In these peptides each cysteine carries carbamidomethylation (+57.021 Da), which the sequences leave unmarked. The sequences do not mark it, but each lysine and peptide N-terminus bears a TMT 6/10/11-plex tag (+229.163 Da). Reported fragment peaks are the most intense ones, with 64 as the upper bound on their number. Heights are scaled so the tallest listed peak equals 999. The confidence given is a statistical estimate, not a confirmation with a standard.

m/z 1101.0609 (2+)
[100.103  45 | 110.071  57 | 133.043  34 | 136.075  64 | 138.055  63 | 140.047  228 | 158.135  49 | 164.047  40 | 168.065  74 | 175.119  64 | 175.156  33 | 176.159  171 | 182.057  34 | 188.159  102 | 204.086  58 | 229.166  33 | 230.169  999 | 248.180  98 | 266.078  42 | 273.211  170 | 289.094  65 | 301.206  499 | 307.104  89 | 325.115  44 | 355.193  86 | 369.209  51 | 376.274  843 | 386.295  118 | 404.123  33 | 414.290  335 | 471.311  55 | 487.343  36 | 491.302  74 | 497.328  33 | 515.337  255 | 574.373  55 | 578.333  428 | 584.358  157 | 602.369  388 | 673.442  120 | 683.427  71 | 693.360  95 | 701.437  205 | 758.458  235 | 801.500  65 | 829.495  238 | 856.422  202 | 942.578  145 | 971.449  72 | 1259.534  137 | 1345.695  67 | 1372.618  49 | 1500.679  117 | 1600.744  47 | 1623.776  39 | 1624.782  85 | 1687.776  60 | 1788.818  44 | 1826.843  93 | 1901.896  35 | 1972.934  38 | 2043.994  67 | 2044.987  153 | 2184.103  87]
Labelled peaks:
mz,ion
376.274,y1 +K
491.302,y2 +D
578.333,y3 +S
693.360,y4 +D
856.422,y5 +Y
971.449,y6 +D
1259.534,y8 +CQ
1372.618,y9 +I
1500.679,y11 +GA
301.206,b1 +A
414.290,b2 +L
515.337,b3 +T
602.369,b4 +S
701.437,b5 +V
758.458,b6 +G
829.495,b7 +A
942.578,b8 +I
1345.695,b11 +CQD
1623.776,b13 +YD
497.328,b3-H2O
584.358,b4-H2O
683.427,b5-H2O
273.211,a1
386.295,a2
487.343,a3
574.373,a4
673.442,a5
801.500,a7
289.094,int. CQ
404.123,int. CQD
133.043,imm C(cam)
136.075,imm Y
230.169,tag ion
Putative peptide: ALTSVGAICQDYDSDK (confidence 99%)
Calculated monoisotopic mass: 2200.1087 Da
Error: -0.7 ppm
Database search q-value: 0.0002
From protein: C2 domain-containing protein (NEMVEDRAFT_v1g241105, A7RW53)
Residues: 316-331
Residues the ladder does not order: C9-Q10

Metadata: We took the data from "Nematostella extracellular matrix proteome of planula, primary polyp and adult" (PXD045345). Species sampled: Nematostella vectensis. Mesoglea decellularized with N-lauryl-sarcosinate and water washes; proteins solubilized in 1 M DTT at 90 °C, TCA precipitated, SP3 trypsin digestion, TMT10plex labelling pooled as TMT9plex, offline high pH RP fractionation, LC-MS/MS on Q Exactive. Sample conditions: material: decellularized mesoglea (extracellular matrix). Digested with trypsin. MS used: Q Exactive.